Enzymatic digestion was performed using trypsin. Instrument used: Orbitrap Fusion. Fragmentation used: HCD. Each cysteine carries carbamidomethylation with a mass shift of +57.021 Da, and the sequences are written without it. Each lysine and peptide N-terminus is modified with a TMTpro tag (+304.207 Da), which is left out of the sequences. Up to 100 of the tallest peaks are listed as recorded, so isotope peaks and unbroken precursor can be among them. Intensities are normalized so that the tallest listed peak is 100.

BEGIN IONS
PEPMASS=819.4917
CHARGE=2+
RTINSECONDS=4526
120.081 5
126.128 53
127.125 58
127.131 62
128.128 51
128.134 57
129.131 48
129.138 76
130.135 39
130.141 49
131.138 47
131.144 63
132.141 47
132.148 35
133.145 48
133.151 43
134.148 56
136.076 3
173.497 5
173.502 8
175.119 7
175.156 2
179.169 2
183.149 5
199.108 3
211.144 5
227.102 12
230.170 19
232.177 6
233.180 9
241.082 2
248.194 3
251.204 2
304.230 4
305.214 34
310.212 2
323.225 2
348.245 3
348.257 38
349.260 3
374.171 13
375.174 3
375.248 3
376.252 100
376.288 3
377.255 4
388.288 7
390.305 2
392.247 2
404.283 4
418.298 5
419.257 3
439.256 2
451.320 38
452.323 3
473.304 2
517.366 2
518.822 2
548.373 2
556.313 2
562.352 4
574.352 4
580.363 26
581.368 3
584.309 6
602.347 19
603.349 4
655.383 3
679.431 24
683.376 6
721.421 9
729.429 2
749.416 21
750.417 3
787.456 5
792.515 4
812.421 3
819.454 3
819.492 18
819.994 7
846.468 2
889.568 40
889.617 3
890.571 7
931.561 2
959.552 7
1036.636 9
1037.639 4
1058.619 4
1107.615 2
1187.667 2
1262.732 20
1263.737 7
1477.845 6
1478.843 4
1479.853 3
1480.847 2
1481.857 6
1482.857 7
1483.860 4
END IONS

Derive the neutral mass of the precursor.
Mass (neutral) 1636.969 Da, computed as (m/z − 1.00728) × 2.

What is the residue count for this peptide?
It contains 9 residues.

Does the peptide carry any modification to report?
No modification to report.

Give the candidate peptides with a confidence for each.
1. APEFPIVEK, 0.99

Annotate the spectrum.
b1 = 376.252, tag reporter = 129.138, tag reporter = 131.144, tag reporter = 127.131, tag reporter = 127.125, tag reporter = 128.134, tag reporter = 134.148, tag reporter = 126.128, tag reporter = 128.128, tag reporter = 130.141, tag reporter = 129.131, tag reporter = 133.145, tag reporter = 132.141, tag reporter = 131.138, tag reporter = 133.151, y5 = 889.568, tag reporter = 130.135, a1 = 348.257, y1 = 451.320, tag reporter = 132.148, intact tag = 305.214, y2 = 580.363, y3 = 679.431, b4 = 749.416, y8 = 1262.732, b3 = 602.347, parent++ = 819.492, internal-PEF = 374.171, internal-PE = 227.102, a4 = 721.421, y6 = 1036.636, y8 13C = 1263.737, y5 13C = 890.571, b6 = 959.552, parent++ 13C = 819.994, internal-PEFPIV = 683.376, internal-PEFPI = 584.309, Imm-F = 120.081, internal-PI = 211.144, internal-PI-CO = 183.149, b1 13C = 377.255, a3 = 574.352, b7 = 1058.619, y2-H2O = 562.352, y4 = 792.515, b3 13C = 603.349, y6 13C = 1037.639, b4 13C = 750.417, internal-PE-CO = 199.108, internal-PEF 13C = 375.174, y1 13C = 452.323, a1 13C = 349.260, y2 13C = 581.368, b2 = 473.304, internal-PIVE = 439.256, b8 = 1187.667, a6 = 931.561, y6++ = 518.822, internal-PIV = 310.212, b5 = 846.468

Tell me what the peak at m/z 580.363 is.
What appears at m/z 580.363 is y2, namely the last 2 residues (EK), charge 1+.

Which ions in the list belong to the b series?
b1, b2, b3, b4, b5, b6, b7 and b8.